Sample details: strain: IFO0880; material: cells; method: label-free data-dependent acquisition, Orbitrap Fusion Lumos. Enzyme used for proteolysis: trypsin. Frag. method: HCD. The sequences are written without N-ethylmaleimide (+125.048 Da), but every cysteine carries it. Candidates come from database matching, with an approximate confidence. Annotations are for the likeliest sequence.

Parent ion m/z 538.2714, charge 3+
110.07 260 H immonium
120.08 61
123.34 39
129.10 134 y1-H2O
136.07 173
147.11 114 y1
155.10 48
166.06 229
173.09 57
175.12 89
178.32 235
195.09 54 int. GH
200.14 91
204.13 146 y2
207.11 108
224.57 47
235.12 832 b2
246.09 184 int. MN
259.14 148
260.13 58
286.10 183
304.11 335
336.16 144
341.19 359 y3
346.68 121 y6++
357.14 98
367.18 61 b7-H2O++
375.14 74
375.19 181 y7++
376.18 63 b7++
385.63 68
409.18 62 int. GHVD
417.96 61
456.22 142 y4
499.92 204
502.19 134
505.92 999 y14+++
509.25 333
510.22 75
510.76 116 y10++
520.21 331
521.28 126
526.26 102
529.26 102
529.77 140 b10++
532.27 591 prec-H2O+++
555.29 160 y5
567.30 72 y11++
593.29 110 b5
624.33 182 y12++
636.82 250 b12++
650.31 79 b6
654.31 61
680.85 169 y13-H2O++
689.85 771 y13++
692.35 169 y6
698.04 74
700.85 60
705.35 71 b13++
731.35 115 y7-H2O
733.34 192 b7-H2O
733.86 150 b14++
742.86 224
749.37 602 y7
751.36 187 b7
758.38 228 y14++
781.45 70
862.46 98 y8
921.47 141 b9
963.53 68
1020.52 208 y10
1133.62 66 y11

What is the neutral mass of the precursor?
1611.792 Da, where the mass equals 3 times (m/z − 1.00728).

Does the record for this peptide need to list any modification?
Nope.

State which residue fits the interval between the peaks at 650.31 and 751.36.
gap=101.05; residue=threonine (T); residue mass=101.05

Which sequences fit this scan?
PHMNIGTIGHVDHGK
Confidence: near certain, 99%